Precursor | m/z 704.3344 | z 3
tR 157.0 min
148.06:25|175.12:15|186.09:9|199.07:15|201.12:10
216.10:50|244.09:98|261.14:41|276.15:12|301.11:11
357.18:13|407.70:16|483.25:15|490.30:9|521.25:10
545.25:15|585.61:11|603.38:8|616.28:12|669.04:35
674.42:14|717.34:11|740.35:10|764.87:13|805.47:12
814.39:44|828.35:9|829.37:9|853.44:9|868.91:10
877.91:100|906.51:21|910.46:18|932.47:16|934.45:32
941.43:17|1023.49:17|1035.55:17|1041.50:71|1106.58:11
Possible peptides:
1) (+57.02)-GELPEGWDKDLPTAGPDEK [very low]
2) GE(+57.02)LPEGWDKDLPTAGPDEK [very low]
Positional isomers that this scan does not fully resolve.
Labelled peaks (first sequence):
- 216.10: a2+
- 244.09: b2+
- 276.15: y2+
- 357.18: b3+
- 407.70: y8++
- 545.25: y5+
- 585.61: y16+++
- 717.34: y7+
- 764.87: y14++
- 814.39: y8+
- 868.91: y16-H2O++
- 877.91: y16++
- 934.45: y17++

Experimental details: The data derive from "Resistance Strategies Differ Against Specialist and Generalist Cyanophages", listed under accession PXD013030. Proteins extracted in 2% SDC with sonication, reduced, alkylated and digested twice with trypsin, desalted on C18 tips; label-free reverse-phase nanoLC (180 min gradient) on a Q Exactive Plus, positive mode, top-10 HCD. Conditions of this sample: organism: Synechococcus; treatment: cyanophage infection. The protease here was trypsin. The fragmentation method was HCD.